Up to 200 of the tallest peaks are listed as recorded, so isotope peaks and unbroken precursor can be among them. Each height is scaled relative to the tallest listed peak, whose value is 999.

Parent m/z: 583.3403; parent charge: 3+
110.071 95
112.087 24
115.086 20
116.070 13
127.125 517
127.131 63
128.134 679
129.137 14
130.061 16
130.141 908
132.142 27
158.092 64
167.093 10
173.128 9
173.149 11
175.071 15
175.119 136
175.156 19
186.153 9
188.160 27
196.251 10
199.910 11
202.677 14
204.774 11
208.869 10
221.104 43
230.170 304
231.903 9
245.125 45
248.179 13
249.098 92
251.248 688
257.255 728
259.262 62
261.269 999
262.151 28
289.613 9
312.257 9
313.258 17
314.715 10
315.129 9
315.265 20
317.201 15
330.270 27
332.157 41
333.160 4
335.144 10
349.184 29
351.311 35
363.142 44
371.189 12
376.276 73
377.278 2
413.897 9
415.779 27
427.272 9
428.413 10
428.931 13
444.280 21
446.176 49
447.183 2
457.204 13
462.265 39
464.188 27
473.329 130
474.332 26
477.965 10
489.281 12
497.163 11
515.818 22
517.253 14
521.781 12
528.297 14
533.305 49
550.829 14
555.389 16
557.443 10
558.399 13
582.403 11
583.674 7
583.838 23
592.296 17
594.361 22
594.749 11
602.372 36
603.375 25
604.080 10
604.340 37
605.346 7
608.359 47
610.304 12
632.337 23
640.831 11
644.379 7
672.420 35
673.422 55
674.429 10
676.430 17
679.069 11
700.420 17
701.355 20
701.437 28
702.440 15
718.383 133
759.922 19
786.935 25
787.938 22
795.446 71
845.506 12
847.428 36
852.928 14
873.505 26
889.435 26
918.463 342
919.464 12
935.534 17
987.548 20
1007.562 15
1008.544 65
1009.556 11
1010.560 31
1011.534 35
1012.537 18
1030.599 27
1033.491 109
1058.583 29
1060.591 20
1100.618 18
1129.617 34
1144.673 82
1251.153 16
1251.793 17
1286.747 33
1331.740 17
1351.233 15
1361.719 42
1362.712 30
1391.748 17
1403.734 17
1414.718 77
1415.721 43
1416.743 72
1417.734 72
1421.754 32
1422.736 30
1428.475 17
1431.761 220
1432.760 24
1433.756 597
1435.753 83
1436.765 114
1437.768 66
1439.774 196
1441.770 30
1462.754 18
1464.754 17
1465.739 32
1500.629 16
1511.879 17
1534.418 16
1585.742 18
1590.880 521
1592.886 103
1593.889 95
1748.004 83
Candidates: {"[+229.1629]-KK[+229.1629]DAENAALSSR": "moderate, 75%", "K[+229.1629]K[+229.1629]DAENAALSSR": "very low, 20%"}
Observed mass: 1746.999 Da
Assignments, assuming the first: 130.141: reporter, 128.134: reporter, 127.125: reporter, 918.463: y9, 230.170: cleaved tag, 175.119: y1, 718.383: y7, 1033.491: y10, 1748.004: precursor, 1144.673: b6, 158.092: y1-NH3, 127.131: reporter, 533.305: y5, 608.359: b7²⁺, 245.125: y2-NH3, 332.157: y3-NH3, 462.265: y4, 604.340: y6, 847.428: y8, 1286.747: b8, 349.184: y3, 262.151: y2, 330.270: a1, 415.779: b3²⁺, 112.087: imm R-NH3, 515.818: b5²⁺, 701.355: y7-NH3, 700.420: b9²⁺, 517.253: y10²⁺, 129.137: reporter, 919.464: y9 13C, 605.346: y6 13C, 333.160: y3-NH3 13C

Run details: Organism: Mytilus galloprovincialis. Sample conditions: run type: fraction series; material: gills; mixed conditions: control, solvent control (acetone) and TDCPP 10 µg/L at 7 and 28 days; extract: high pH reversed-phase peptide fraction; fraction: fraction 4. Proteolysis was carried out with trypsin. The mass spectrometer was LTQ Orbitrap Elite.